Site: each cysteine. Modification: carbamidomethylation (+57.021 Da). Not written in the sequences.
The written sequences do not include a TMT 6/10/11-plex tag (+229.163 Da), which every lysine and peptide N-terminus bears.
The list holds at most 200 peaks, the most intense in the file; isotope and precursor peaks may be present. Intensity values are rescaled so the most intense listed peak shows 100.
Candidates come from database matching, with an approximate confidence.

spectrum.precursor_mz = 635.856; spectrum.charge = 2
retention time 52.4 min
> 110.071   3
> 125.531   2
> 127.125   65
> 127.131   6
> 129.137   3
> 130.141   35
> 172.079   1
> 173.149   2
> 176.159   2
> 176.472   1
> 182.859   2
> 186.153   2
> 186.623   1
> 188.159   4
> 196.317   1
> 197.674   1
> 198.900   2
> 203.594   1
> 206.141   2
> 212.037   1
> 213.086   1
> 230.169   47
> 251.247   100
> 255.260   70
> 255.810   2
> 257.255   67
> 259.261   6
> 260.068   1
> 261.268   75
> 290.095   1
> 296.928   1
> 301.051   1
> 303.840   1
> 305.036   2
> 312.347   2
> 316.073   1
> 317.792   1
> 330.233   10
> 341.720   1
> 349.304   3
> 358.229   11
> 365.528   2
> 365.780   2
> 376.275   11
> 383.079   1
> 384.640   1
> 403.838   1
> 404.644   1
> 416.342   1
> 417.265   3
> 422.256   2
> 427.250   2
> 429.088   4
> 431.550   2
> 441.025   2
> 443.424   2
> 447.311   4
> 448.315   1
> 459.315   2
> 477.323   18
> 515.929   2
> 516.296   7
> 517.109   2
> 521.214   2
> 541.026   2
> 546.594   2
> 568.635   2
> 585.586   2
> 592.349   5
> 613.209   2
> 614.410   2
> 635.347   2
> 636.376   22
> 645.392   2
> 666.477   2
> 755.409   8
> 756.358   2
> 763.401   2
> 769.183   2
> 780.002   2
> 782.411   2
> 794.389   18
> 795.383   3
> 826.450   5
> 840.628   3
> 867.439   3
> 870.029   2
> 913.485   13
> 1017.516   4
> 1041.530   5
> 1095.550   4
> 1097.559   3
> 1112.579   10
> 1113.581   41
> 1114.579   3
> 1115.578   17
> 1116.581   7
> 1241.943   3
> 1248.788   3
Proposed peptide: QSAYDTK [confident]
Modified residues: only the fixed ones
Molecular formula: C50[13C]8H93N11[15N]2O18
Matched intensity: 33%
Bond coverage: 6 of 6
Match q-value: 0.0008
Source protein: non-specific serine/threonine protein kinase (MGAL_10B038689, A0A8B6E8L2)
Taxon: Mytilus galloprovincialis
Peak identities: tag reporter 127.13 | whole tag 230.17 | tag reporter 130.14 | b5 794.39 | y2 477.32 | y6 913.49 | y1 376.28 | b1 358.23 | a1 330.23 | y4 755.41 | b3 516.30 | tag reporter 127.13 | y5 826.45 | y3 592.35 | a2 417.27 | tag reporter 129.14 | b2-18 427.25 | y2-18 459.32

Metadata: Derived from Mytilus galloprovincialis. The proteins had been digested by trypsin. The instrument in this experiment was LTQ Orbitrap Elite.